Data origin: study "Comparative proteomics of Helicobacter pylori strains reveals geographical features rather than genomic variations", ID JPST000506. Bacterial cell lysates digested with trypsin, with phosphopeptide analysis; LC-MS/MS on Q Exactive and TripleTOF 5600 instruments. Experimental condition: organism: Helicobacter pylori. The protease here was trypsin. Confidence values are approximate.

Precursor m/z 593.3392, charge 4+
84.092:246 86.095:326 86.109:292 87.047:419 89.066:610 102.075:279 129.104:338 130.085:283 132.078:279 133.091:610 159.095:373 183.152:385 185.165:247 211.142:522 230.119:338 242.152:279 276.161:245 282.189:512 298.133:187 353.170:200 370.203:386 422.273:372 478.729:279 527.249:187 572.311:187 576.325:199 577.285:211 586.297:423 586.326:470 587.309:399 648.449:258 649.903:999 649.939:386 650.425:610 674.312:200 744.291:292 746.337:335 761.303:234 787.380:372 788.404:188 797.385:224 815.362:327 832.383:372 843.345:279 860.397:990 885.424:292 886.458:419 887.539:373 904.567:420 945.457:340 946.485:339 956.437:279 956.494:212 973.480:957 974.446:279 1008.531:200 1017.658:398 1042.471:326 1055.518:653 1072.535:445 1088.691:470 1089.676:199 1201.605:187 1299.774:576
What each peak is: 648.449 -> y5, 904.567 -> y7 +QQ, 1017.658 -> y8 +L, 1088.691 -> y9 +A, 860.397 -> b7, 973.480 -> b8 +L, 129.104 -> y1-H2O, 130.085 -> y1-NH3, 887.539 -> y7-NH3, 744.291 -> b6-NH3, 478.729 -> b8-NH3++, 1055.518 -> b9-NH3, 159.095 -> a1, 86.095 -> imm L/I
Suggested sequence: WSERDSVLVPLALQQILFKK [90%]
Mods: none | Theoretical neutral mass: 2369.3471 Da | Precursor mass error: -8.2 ppm | Matched intensity: 27% | Cleavages seen: 6 of 19 | Source protein: 2-amino-4-hydroxy-6-hydroxymethyldihydropteridine pyrophosphokinase (folK, O25680) | Protein positions: 141-160 | Organism: Helicobacter pylori | Residues the ladder does not order: W1-V7, V9-L11, I16-K20